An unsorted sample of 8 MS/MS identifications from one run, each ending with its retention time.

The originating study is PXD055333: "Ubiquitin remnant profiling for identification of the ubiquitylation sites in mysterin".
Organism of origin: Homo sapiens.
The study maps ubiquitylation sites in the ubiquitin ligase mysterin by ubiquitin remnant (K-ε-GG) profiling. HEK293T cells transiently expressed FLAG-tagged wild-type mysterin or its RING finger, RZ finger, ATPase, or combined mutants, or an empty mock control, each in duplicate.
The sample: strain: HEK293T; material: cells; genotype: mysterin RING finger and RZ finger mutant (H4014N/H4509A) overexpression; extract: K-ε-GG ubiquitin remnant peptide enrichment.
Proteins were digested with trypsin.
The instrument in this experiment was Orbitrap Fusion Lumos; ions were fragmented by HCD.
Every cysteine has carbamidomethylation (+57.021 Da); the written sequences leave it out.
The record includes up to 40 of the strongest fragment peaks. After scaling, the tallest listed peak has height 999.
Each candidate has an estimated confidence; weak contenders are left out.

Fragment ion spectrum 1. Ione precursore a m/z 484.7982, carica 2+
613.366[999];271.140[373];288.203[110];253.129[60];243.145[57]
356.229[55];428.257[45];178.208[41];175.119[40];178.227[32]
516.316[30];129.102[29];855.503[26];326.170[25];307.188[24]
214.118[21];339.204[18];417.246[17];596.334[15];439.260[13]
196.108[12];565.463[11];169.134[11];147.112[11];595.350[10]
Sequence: LK(+114.04)PVELR
How sure: confident, 99%
Fragment assignments: 613.366 [y5] | 288.203 [y2] | 356.229 [b2] | 428.257 [y6^2] | 175.119 [y1] | 516.316 [y4] | 855.503 [y6] | 326.170 [int(PVE)] | 307.188 [y5^2] | 339.204 [b2-NH3] | 417.246 [y3] | 595.350 [y5-H2O]
Elution time: 42.6 minutes

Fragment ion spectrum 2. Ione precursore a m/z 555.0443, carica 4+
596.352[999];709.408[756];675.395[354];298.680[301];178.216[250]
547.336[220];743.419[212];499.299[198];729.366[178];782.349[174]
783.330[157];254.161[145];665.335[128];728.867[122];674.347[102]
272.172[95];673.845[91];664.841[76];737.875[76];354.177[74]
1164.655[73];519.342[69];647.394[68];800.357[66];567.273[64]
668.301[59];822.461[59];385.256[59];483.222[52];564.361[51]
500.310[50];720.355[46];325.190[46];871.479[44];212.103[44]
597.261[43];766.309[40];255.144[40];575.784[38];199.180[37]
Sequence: QK(+114.04)ENADPRPPVQFPNLPR
How sure: confident, 99%
Fragment assignments: 596.352 [y5] | 709.408 [y12^2] | 675.395 [int(PRPPVQ)] | 298.680 [y5^2] | 547.336 [int(PRPPV)] | 743.419 [y6] | 499.299 [y4] | 729.366 [b12-NH3^2] | 782.349 [b6-H2O] | 783.330 [b6-NH3] | 254.161 [y2-H2O] | 665.335 [b11-NH3^2] | 728.867 [b12-H2O^2] | 674.347 [b11^2 M+1] | 272.172 [y2] | 673.845 [b11^2] | 664.841 [b11-H2O^2] | 737.875 [b12^2] | 354.177 [b2-NH3] | 1164.655 [y10] | 800.357 [b6] | 567.273 [b9-NH3^2] | 668.301 [b5-NH3] | 385.256 [y3] | 483.222 [b3-NH3] | 325.190 [int(PVQ)] | 871.479 [y7] | 212.103 [int(PN)] | 597.261 [b4-NH3] | 255.144 [y2-NH3] | 575.784 [b9^2]
Elution time: 62.5 minutes

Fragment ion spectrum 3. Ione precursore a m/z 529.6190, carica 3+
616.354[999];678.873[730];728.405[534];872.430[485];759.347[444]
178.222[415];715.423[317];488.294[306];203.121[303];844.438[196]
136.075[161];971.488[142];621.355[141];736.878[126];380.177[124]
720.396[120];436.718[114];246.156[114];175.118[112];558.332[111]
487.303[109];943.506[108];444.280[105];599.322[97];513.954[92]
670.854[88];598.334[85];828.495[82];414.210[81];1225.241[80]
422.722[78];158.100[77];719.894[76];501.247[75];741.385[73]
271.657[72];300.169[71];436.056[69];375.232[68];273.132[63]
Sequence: MVDREQLVQK(+114.04)AR
How sure: confident, 99%
Fragment assignments: 616.354 [y4] | 678.873 [y10^2] | 728.405 [y11^2] | 872.430 [b7] | 759.347 [b6] | 715.423 [y5] | 488.294 [y3] | 203.121 [a2] | 844.438 [a7] | 971.488 [b8] | 621.355 [y9^2] | 380.177 [b6^2] | 720.396 [y11-NH3^2 M+1] | 436.718 [b7^2] | 246.156 [y2] | 175.118 [y1] | 943.506 [a8] | 599.322 [y4-NH3] | 828.495 [y6] | 414.210 [int(REQ)] | 719.894 [y11-NH3^2] | 300.169 [y4-NH3^2]
Elution time: 43.3 minutes

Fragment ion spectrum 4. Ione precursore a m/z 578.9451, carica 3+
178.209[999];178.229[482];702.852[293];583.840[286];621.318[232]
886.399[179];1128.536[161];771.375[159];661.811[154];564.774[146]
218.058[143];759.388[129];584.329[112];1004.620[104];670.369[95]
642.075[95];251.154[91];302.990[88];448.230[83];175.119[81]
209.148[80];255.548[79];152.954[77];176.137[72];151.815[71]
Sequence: GCLYLK(+114.04)DWHLCR
How sure: confident, 99%
Fragment assignments: 702.852 [y9^2] | 621.318 [y8^2] | 886.399 [y6] | 1128.536 [y7] | 771.375 [y5] | 564.774 [y7^2] | 218.058 [b2] | 759.388 [y10^2] | 448.230 [y3] | 175.119 [y1]
Elution time: 63.1 minutes

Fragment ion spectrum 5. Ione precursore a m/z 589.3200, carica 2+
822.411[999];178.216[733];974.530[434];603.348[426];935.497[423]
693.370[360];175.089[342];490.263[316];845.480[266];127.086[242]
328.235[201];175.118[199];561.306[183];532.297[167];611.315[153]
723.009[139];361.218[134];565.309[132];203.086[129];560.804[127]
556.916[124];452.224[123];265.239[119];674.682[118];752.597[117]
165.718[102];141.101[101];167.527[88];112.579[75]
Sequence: K(+114.04)LEQLYNR
How sure: confident, 99%
Fragment assignments: 822.411 [y6] | 935.497 [y7] | 693.370 [y5] | 328.235 [a2] | 175.118 [y1] | 565.309 [y4] | 452.224 [y3]
Elution time: 42.8 minutes

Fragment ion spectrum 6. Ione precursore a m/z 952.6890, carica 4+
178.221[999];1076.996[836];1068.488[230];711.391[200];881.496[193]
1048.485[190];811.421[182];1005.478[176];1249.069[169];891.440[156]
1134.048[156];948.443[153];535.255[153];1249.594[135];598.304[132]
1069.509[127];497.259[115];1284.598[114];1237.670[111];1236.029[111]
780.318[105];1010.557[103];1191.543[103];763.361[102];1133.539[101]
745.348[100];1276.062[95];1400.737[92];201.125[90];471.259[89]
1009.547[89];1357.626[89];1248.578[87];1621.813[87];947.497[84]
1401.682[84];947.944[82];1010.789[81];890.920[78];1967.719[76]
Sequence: EVK(+114.04)YEPFSFADDIGSNNCGYYDLQAVLTHQGR
How sure: confident, 99%
Fragment assignments: 1076.996 [y19^2] | 1068.488 [y19-NH3^2] | 711.391 [y6] | 881.496 [y8] | 1048.485 [y18^2] | 1249.069 [y22^2 M+1] | 1134.048 [y20^2 M+1] | 948.443 [parent-NH3^4] | 535.255 [int(K(+114.04)YE)] | 598.304 [y5] | 497.259 [y4] | 1237.670 [y11] | 1010.557 [y9 M+1] | 763.361 [b5] | 1133.539 [y20^2] | 745.348 [b5-H2O] | 1400.737 [y12] | 201.125 [a2] | 471.259 [b3] | 1009.547 [y9] | 1357.626 [y24^2] | 1248.578 [y22^2] | 947.944 [y16^2] | 890.920 [y15^2]
Elution time: 92.5 minutes

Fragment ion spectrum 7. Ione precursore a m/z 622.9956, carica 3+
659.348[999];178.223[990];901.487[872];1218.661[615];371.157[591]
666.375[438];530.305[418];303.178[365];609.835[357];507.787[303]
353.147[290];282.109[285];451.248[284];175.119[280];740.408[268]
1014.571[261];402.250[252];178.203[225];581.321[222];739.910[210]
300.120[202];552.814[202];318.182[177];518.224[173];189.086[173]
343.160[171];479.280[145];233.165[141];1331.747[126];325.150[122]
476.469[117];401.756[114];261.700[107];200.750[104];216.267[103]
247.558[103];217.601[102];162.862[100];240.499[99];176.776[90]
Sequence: ESTAFLGFLK(+114.04)EQVQR
How sure: confident, 99%
Fragment assignments: 659.348 [y5] | 901.487 [y6] | 1218.661 [y9] | 371.157 [b4-H2O] | 666.375 [y10^2] | 530.305 [y4] | 303.178 [y2] | 609.835 [y9^2] | 507.787 [y7^2] | 451.248 [y6^2] | 175.119 [y1] | 740.408 [y11^2 M+1] | 1014.571 [y7] | 402.250 [y3] | 581.321 [y8^2] | 739.910 [y11^2] | 300.120 [b3-H2O] | 318.182 [int(FLG)] | 518.224 [b5-H2O] | 189.086 [a2] | 1331.747 [y10]
Elution time: 80.0 minutes

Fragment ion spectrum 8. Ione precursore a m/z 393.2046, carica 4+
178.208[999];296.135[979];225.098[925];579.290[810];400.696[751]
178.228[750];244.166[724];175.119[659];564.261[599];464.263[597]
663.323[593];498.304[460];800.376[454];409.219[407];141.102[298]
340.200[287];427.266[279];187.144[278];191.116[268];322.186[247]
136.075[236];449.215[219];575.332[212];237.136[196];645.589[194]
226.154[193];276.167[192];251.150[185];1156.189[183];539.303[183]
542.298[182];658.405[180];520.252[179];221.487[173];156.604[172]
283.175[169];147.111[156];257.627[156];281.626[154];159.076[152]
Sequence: SHAIFTIHVCQTR
How sure: confident, 99%
Fragment assignments: 296.135 [b3] | 225.098 [b2] | 400.696 [y6^2] | 175.119 [y1] | 663.323 [y5] | 800.376 [y6] | 409.219 [b4] | 322.186 [int(HAI)] | 276.167 [y2]
Elution time: 51.7 minutes